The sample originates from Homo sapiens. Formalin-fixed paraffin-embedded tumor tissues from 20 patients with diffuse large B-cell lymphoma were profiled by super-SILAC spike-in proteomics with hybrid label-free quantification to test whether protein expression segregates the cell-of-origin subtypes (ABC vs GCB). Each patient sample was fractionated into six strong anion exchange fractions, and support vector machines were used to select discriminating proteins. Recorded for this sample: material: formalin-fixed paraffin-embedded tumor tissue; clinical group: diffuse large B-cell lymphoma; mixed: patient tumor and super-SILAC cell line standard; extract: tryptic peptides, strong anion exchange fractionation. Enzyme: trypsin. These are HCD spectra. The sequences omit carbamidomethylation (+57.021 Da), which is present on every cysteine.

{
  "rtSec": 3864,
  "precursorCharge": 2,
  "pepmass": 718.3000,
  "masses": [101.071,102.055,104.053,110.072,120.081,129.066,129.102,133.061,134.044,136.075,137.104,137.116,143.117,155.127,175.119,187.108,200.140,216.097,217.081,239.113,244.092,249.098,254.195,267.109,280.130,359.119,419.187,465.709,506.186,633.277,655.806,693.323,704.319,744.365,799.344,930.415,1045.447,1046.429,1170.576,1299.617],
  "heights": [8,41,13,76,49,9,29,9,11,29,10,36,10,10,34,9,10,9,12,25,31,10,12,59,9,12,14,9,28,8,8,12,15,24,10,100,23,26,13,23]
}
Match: FN(+0.98)QDPEAVDEDR 95%
Share of listed intensity explained: 39% | Backbone bonds with an ion: 6 of 11 | Source protein: Arginyl-tRNA--protein transferase 1 (ATE1, O95260) | Residues: 453-464 | Protein's organism: Homo sapiens | Observed mass: 1434.585 Da
Peak annotations:
Q immonium 101.071
E immonium 102.055
F immonium 120.081
y1 175.119
internal N(+0.98)QD 359.119
y3 419.187
y8²⁺ 465.709
b4 506.186
y5 633.277
y6 704.319
y8 930.415
y9 1045.447